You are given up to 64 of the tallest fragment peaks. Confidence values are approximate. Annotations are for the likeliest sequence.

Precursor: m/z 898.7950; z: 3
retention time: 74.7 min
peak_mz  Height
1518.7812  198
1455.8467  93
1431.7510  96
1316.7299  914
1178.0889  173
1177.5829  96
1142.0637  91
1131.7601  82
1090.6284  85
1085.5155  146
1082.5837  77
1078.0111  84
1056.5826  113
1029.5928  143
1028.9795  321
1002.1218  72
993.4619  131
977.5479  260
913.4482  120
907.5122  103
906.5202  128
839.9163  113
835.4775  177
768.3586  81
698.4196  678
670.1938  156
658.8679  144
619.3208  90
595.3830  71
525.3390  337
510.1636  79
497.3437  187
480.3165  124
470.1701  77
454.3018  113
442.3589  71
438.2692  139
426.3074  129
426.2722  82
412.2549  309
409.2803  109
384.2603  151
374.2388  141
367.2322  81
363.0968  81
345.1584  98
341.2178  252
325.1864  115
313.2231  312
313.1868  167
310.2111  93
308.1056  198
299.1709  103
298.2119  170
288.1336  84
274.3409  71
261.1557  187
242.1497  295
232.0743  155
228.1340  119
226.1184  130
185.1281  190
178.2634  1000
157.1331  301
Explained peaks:
a2: 157.1331
b2: 185.1281
internal PQ: 226.1184
internal QV: 228.1340
internal AC(cam): 232.0743
b3: 242.1497
y2: 261.1557
internal ALL: 298.2119
internal C(cam)F: 308.1056
a4: 313.2231
internal PQV: 325.1864
b4: 341.2178
internal LAC(cam): 345.1584
internal C(cam)SD: 363.0968
y3: 374.2388
a5: 384.2603
b5: 412.2549
internal PQVL: 438.2692
a6: 497.3437
internal FC(cam)SD: 510.1636
b6: 525.3390
internal PELAAH: 619.3208
y12++: 658.8679
y6: 698.4196
y7: 835.4775
y15++: 839.9163
y8: 906.5202
y16++: 913.4482
y9: 977.5479
y17++: 993.4619
y18++: 1028.9795
y19++: 1085.5155
y10: 1090.6284
y20++: 1142.0637
y21++: 1177.5829
y21++ M+1: 1178.0889
y12: 1316.7299
y13: 1431.7510
y14: 1518.7812
Top hit: ALGVALLAC(cam)FC(cam)SDPELAAHPQVLNK (confidence 99%)
Modifications: carbamidomethylation on C9 and carbamidomethylation on C11 | Chemical formula: C119H192N32O35S2 | Calculated mass: 2693.3669 Da | Error: -1.4 ppm | Backbone bonds with an ion: 19 of 24 | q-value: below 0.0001 | Protein match: Neurochondrin (NCDN, A0A096N7C1) | Location: 105-129 | Observed mass: 2693.363 Da

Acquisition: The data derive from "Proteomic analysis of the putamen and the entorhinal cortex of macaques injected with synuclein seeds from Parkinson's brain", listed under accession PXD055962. Sample details: organism: Papio (baboon). Enzyme: trypsin. Precursors were fragmented using HCD; instrument: Orbitrap Fusion Lumos.